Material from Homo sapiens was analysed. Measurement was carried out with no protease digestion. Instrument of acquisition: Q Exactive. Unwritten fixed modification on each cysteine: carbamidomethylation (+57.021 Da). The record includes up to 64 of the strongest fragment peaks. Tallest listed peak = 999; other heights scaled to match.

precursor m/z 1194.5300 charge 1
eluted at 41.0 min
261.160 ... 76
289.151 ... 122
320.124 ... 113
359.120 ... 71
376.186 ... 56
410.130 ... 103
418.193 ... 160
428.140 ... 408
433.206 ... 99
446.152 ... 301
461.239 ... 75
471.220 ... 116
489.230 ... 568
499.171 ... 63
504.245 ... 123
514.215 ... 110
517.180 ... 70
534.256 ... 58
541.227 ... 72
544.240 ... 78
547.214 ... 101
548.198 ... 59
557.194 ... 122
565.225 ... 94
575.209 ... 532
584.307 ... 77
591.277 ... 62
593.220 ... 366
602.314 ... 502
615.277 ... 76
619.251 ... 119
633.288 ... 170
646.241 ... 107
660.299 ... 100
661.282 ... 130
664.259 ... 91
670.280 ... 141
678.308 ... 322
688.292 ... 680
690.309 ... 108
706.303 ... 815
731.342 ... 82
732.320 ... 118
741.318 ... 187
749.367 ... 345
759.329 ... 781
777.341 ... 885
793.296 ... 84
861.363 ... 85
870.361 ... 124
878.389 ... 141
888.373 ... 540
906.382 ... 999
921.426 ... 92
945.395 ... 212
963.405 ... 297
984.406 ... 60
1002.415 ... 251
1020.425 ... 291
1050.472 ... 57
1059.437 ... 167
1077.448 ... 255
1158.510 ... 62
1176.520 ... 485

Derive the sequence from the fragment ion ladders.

Neutral mass 1193.523 Da (precursor m/z 1194.5300, 1+).

y fragments, read from the C-terminus, starting with one water and one proton (19.018):
y? 289.151: +270.133 = a gap consistent with N + R
y? 418.193: +129.042 = E
y? 489.230: +71.037 = A
y? 602.314: +113.084 = L/I
y? 921.426: +319.112 = a gap of unknown composition
y? 1050.472: +129.046 = E
Remaining mass between the last y ion and MH+: 144.06 = a gap consistent with G + S

b series from the N-terminal end, starting value H+ (1.007):
b? 446.152: +445.145 = a gap of unknown composition
b? 593.220: +147.068 = F
b? 706.303: +113.083 = L/I
b? 777.341: +71.038 = A
b? 906.382: +129.041 = E
b? 963.405: +57.023 = G
b? 1020.425: +57.020 = G
b? 1077.448: +57.023 = G
Gap between the last b ion and the whole peptide (MH+, less water): 99.07 = V

The complement of y 921.426 lies 172.04 from b 446.152: a gap consistent with D + G

The steps fix <144.06>E<172.04>FLAEGGGV, where a mass stands for residues that they leave open. L is written for L/I.

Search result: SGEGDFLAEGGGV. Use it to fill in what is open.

144.06 = SG (calculated 144.053)
172.04 = GD (calculated 172.048)
Whole peptide: calculated 1193.520 Da, measured 1193.523.

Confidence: almost certain
Peak labels:
m/z 261.160: int FL
m/z 289.151: y_4+
m/z 320.124: int GDF
m/z 359.120: int GEGD
m/z 376.186: int DFL
m/z 418.193: y_5+
m/z 433.206: int GDFL
m/z 446.152: b_5+
m/z 461.239: int FLAE
m/z 471.220: y_6-H2O+
m/z 489.230: y_6+
m/z 565.225: a_6+
m/z 575.209: b_6-H2O+
m/z 584.307: y_7-H2O+
m/z 593.220: b_6+
m/z 602.314: y_7+
m/z 678.308: a_7+
m/z 688.292: b_7-H2O+
m/z 706.303: b_7+
m/z 759.329: b_8-H2O+
m/z 777.341: b_8+
m/z 878.389: a_9+
m/z 888.373: b_9-H2O+
m/z 906.382: b_9+
m/z 921.426: y_10+
m/z 945.395: b_10-H2O+
m/z 963.405: b_10+
m/z 1002.415: b_11-H2O+
m/z 1020.425: b_11+
m/z 1050.472: y_11+
m/z 1059.437: b_12-H2O+
m/z 1077.448: b_12+
m/z 1176.520: precursor-H2O+